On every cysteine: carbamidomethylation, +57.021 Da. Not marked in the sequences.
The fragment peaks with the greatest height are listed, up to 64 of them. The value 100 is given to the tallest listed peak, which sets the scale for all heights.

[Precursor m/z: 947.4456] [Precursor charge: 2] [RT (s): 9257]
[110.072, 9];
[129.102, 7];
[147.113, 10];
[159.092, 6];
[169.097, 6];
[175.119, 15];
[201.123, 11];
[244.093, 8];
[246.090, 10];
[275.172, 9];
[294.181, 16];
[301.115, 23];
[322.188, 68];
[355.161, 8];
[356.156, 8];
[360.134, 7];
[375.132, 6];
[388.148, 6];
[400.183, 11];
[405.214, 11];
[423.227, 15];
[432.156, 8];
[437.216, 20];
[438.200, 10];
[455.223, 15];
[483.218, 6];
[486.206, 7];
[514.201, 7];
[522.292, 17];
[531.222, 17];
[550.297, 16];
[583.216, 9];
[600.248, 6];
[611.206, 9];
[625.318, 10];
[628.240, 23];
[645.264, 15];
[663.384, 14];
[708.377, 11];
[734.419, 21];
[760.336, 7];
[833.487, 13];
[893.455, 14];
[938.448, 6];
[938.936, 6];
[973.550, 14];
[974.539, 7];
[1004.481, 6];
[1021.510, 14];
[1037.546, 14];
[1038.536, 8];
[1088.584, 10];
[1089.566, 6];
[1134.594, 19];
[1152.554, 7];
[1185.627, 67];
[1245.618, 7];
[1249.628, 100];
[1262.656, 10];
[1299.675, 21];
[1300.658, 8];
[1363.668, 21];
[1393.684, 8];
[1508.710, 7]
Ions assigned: y1 +R 175.119 | y2 +F 322.188 | y3 +D 437.216 | y4 +L 550.297 | y5 +L 663.384 | y6 +A 734.419 | y7 +V 833.487 | y9 +GM(ox) 1037.546 | y11 +PD 1249.628 | y11^2 625.318 | y12 +N 1363.668 | b4 400.183 | b5 +M 531.222 | b6 +N 645.264 | y9-CH4SO 973.550 | y11-CH4SO 1185.627 | y12-CH4SO 1299.675 | b5-NH3 514.201 | b6-NH3 628.240 | b14-CH4SO 1393.684 | b15-CH4SO 1508.710 | a2 129.102 | precursor-H2O^2 938.448 | precursor-NH3^2 938.936 | int. EN 244.093 | int. NM 246.090 | int. GEN 301.115 | int. NMN 360.134 | int. ENM 375.132 | int. GENM 432.156
Best match: VGENMNPDGM(ox)VALLDFR
Match confidence: very strong, 99%
Other contenders: none close
Chemical formula: C80H128N22O27S2 | Precursor error: +0.3 ppm | Source protein: Translationally-controlled tumor protein homolog (TPT1, P43347) | Location: 136-152 | Organism: Gallus gallus | Neutral mass: 1892.877 Da | Residues the ladder does not order: V1-N4, P7-D8, G9-M10

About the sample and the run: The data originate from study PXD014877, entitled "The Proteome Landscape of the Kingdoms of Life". Sample details: organism: Gallus gallus; fraction: high-pH fraction 7. The digest was prepared with trypsin. MS/MS on Q Exactive, fragmentation by HCD.